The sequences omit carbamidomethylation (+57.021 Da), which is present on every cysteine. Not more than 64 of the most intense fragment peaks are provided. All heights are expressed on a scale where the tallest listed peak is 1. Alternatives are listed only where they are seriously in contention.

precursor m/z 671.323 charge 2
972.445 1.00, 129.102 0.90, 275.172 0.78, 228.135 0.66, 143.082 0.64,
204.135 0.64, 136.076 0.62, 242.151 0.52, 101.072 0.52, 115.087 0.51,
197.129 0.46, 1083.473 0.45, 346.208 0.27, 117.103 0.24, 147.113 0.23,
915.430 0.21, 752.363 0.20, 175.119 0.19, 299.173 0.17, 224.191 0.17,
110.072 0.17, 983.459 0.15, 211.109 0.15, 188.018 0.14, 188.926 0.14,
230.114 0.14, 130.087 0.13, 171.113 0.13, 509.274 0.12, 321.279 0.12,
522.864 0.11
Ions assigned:
147.113: y1 +K
204.135: y2 +G
275.172: y3 +A
346.208: y4 +A
509.274: y5 +Y
752.363: y7 +EN
915.430: y8 +Y
972.445: y9 +G
143.082: b2 +AA
242.151: b3 +V
129.102: y1-H2O
130.087: y1-NH3
1083.473: y10-NH3
115.087: a2
171.113: AV internal
228.135: VQ internal
299.173: AVQ internal
101.072: immonium Q
136.076: immonium Y
Sequence: AAVQGYENYAAGK [very high, 99%]
Mods: none | Chemical formula: C59H88N16O20 | Intensity explained: 80% | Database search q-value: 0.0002 | Species: Sordaria macrospora | Order not fixed by the main ion series: E7-N8

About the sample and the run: Species: Sordaria macrospora. The sample: material: mycelium, biotin affinity-enriched proteins; medium: Biomalt maize medium. Proteolytic enzyme: trypsin. The mass spectrometer used for acquisition was Q Exactive HF. Where isotope peaks gave a fragment's charge, it was converted to its singly charged m/z.